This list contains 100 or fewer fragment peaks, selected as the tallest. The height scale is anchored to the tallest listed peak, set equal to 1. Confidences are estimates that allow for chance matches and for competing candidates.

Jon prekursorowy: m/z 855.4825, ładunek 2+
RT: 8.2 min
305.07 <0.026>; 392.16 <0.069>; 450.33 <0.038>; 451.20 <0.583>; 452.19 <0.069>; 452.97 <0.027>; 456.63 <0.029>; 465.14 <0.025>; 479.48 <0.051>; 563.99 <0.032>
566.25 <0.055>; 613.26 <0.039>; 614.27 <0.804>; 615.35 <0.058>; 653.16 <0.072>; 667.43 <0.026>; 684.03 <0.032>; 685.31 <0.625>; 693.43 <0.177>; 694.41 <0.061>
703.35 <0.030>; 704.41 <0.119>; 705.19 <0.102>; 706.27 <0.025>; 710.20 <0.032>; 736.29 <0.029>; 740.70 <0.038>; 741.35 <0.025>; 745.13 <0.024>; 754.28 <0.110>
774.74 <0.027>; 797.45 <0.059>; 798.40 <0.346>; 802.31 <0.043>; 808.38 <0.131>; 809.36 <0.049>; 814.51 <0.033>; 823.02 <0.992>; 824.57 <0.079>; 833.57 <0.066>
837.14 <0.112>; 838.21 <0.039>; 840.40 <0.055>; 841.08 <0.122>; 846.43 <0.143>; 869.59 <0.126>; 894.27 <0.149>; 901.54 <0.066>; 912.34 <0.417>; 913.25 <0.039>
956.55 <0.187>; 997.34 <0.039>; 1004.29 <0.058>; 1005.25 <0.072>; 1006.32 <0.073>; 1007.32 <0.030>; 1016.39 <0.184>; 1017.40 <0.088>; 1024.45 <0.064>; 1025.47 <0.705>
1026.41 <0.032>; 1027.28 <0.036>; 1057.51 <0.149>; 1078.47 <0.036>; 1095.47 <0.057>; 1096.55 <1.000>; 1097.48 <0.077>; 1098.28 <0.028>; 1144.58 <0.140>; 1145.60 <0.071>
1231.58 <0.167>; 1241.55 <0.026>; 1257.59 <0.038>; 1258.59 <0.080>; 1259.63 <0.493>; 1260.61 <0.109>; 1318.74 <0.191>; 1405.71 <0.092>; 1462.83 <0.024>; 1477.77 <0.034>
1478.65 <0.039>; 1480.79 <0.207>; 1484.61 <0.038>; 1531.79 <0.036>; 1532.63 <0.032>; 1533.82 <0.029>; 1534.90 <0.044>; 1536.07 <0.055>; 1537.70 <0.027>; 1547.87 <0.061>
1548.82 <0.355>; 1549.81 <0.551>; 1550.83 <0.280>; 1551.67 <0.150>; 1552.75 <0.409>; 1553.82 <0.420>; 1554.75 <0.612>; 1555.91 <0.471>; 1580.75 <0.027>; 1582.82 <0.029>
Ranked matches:
  (itraq8)-SSSSTSALAYK(itraq8) [0.99]
Calculated monoisotopic mass: 1708.9457 Da | Error: +2.8 ppm | Explained intensity: 47% | Backbone bonds with an ion: 10 of 10 | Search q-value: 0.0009 | Protein match: Acetolactate synthase small subunit, mitochondrial (ILV6, P25605) | Species: Saccharomyces cerevisiae | Peptide ends: one end was not made by the enzyme | Residues whose order the peaks leave open: none
Peak identities: 392.16 -> b1+, 451.20 -> y1+ or a2+, 566.25 -> b3+, 614.27 -> y2+, 615.35 -> y2+ isotope, 653.16 -> b4+, 685.31 -> y3+, 736.29 -> b5-H2O+, 754.28 -> b5+, 798.40 -> y4+, 846.43 -> parent-H2O++, 869.59 -> y5+, 894.27 -> b7-H2O+, 912.34 -> b7+, 913.25 -> b7+ isotope, 956.55 -> y6+, 1025.47 -> b8+, 1026.41 -> b8+ isotope, 1057.51 -> y7+, 1078.47 -> b9-H2O+, 1096.55 -> b9+, 1097.48 -> b9+ isotope, 1144.58 -> y8+, 1145.60 -> y8+ isotope, 1231.58 -> y9+, 1241.55 -> b10-H2O+, 1259.63 -> b10+, 1260.61 -> b10+ isotope, 1318.74 -> y10+

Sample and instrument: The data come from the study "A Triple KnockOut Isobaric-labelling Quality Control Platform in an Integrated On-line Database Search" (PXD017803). Organism: Saccharomyces cerevisiae. Digestion protease: trypsin. Fragmentation mode: CID. Fragments were measured at unit resolution, so match them within 0.5 m/z.